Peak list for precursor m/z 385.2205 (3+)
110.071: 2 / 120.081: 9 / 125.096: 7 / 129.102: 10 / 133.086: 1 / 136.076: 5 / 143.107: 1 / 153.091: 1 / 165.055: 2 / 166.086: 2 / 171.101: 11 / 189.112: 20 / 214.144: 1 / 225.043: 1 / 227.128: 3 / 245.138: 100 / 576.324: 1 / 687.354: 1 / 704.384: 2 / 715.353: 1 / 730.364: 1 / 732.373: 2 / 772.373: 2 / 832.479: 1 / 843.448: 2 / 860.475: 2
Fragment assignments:
m/z 166.09: y1
m/z 576.32: b4
m/z 860.48: b7
m/z 120.08: b2-H2O++
m/z 730.36: b6-NH3
m/z 843.45: b7-NH3
m/z 832.48: a7
m/z 136.08: immonium Y
Peptide: KQYRNGLKF (prob. 90%)
Modified residues: none | Monoisotopic mass: 1152.6404 Da | Matched intensity: 12% | Cleavages seen: 3 of 8 | Protein: N-alpha-acetyltransferase 15, NatA auxiliary subunit (NAA15, Q9BXJ9) | Protein positions: 24-32 | Stretches of unproven order: K1-R4, N5-L7

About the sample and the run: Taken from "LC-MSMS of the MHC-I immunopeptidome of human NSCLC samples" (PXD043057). Organism(s): Homo sapiens. The peptides were measured without protease digestion. Spectra were acquired on orbitrap.